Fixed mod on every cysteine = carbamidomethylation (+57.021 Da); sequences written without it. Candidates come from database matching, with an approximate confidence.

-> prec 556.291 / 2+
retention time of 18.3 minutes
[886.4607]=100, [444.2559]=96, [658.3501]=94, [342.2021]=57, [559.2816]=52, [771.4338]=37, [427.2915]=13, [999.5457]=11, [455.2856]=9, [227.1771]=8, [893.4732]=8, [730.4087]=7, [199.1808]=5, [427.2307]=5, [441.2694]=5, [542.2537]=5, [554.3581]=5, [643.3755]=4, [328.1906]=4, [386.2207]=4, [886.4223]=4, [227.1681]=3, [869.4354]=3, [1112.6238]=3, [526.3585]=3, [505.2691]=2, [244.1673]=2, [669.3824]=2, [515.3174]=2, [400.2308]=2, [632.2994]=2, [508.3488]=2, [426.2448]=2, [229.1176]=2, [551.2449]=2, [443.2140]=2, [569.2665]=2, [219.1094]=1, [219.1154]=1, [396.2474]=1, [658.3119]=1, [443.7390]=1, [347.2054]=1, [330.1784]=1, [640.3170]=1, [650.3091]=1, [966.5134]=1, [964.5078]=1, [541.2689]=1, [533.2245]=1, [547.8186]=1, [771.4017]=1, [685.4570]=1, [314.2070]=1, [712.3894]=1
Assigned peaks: 244.17 y2 +PK | 515.32 y5 +ATV | 643.38 y6 +Q | 730.41 y7 +S | 893.47 y8 +Y | 964.51 y9 +A | 219.12 b2 +FA | 712.39 y7-18
Top candidate: FAYSQATVPK, 85%; or anything else, 15%
Modified residues: none; Molecular formula: C52H78N12O15; Calculated mass: 1110.5710 Da; Intensity explained: 5%; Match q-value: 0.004; Protein match: Carboxyl transferase (Amuc_0201, B2UM96); Location: 388-397; Protein's organism: Akkermansia muciniphila; Neutral mass: 1110.567 Da; Order taken from the database: A6-V8, P9-K10

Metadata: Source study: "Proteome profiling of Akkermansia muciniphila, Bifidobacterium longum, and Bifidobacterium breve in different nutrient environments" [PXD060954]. The sample was taken from Akkermansia muciniphila ATCC BAA-835. Conditions of this sample: strain: ATCC BAA-835; treatment: monoculture; medium: BHI base medium; material: cell pellet; time: 24 h. Enzyme used for proteolysis: trypsin. Mass spectrometer used: timsTOF Pro.